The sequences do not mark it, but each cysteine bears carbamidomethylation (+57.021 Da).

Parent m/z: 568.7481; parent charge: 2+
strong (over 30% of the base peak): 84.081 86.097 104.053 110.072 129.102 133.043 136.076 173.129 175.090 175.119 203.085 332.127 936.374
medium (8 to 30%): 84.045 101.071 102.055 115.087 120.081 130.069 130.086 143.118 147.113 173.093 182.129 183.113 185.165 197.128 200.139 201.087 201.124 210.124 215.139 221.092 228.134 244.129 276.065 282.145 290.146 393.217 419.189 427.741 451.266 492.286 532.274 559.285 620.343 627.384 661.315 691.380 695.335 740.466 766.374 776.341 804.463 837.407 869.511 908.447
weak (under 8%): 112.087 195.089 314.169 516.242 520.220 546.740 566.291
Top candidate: SLCDELEDR
Posterior probability: 0.99
PTMs: only the fixed ones
Mass error: +0.1 ppm
Bond coverage: 7 of 8
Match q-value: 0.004
Observed mass: 1135.482 Da
Explained peaks:
Imm-E-18 84.045
Imm-L/I 86.097
Imm-E 102.055
Imm-R-17 112.087
Imm-C(cam) 133.043
a2 173.129
y1 175.119
b2-18 183.113
b2 201.124
y2 290.146
y3 419.189
y4 532.274
y5 661.315
y6 776.341
y7 936.374

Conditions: In terms of species, the sample is from Moorella thermoacetica ATCC 39073. Recorded for this sample: strain: ATCC 39073; material: spores; treatment: sporulation at 55 °C; medium: meat liver agar; extract: total spore protein extract. Protease used: trypsin. Acquisition: HCD on Exactive Plus.